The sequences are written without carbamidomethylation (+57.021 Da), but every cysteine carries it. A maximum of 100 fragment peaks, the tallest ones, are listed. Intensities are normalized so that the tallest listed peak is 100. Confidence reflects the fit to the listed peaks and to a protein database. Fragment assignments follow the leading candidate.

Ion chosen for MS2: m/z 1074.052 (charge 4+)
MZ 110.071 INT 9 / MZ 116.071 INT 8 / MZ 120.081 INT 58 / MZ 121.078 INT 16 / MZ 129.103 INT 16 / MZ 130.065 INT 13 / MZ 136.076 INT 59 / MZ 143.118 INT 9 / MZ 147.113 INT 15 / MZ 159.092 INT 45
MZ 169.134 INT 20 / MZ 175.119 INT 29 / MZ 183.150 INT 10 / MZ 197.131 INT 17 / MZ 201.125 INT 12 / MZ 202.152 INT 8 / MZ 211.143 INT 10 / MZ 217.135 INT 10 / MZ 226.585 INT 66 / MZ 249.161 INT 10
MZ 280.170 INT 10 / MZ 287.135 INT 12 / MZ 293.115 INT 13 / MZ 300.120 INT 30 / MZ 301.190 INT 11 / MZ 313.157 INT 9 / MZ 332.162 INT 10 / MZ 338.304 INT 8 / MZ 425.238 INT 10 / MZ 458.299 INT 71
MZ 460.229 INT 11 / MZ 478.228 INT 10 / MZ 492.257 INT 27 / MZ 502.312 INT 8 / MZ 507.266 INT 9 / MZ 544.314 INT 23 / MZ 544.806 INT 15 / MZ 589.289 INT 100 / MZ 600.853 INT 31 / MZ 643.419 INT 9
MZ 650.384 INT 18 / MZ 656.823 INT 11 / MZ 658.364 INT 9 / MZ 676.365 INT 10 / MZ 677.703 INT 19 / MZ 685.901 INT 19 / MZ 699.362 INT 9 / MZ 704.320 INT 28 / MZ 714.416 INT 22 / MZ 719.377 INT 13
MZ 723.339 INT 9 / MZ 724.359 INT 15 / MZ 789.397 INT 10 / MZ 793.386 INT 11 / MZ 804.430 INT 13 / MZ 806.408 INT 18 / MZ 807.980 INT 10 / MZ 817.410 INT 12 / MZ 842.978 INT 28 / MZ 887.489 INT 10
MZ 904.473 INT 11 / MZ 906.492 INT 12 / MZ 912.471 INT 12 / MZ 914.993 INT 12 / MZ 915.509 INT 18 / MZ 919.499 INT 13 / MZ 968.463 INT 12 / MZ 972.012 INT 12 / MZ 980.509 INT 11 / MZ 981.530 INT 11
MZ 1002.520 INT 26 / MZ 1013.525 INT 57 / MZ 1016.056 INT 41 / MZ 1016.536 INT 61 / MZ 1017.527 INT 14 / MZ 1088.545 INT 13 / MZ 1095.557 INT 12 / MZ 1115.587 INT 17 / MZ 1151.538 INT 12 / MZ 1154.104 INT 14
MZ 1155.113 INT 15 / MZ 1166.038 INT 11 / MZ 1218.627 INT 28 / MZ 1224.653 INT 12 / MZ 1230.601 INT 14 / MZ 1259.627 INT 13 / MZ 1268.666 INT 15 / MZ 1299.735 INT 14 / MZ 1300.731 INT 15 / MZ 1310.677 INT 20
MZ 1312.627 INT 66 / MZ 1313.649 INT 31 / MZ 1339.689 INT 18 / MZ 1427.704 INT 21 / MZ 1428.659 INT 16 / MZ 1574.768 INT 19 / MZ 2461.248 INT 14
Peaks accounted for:
* 110.071 = imm. H
* 120.081 = imm. F
* 136.076 = imm. Y
* 159.092 = imm. W
* 169.134 = int. PV-CO
* 175.119 = y1
* 197.131 = int. PV
* 293.115 = int. YE
* 300.120 = int. DPS
* 425.238 = int. DPVL
* 507.266 = y8^2+
* 544.314 = b10^2+
* 589.289 = y4
* 600.853 = b11^2+
* 650.384 = b12^2+
* 656.823 = y11^2+
* 677.703 = b20^3+
* 685.901 = b13^2+
* 704.320 = y5
* 714.416 = b14^2+
* 817.410 = y6
* 842.978 = b16^2+
* 914.993 = b18^2+
* 915.509 = b8
* 980.509 = b19^2+
* 1013.525 = y8
* 1016.056 = b20^2+
* 1154.104 = b22^2+
* 1218.627 = b23^2+
* 1299.735 = b12
* 1300.731 = b12 isotope
* 1310.677 = b25^2+
* 1312.627 = y11
Peptide candidates:
#1 LLAVHIMHTALVAGWAGSMALYELAVFDPSDPVLDPMWR, probability 0.99
PTMs: none | Matched intensity: 48% | Cleavages seen: 19 of 38 | From protein: Photosystem II CP47 reaction center protein (psbB, P56777) | Residues: 19-57 | Protein's organism: Arabidopsis thaliana | Measured neutral mass: 4292.179 Da | Order not fixed by the main ion series: L1-H8, T9-A10, W15-A16, G17-S18, L21-Y22, L24-A25, V26-D28, P29-D31, P32-V33, P36-W38

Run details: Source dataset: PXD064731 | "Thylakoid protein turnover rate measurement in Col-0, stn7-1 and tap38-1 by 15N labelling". Taxon: Arabidopsis thaliana. Conditions of this sample: strain: Col-0; genotype: wild type; treatment: 15N metabolic labelling. The peptides result from digestion with trypsin. Acquisition: HCD on Orbitrap Exploris 240.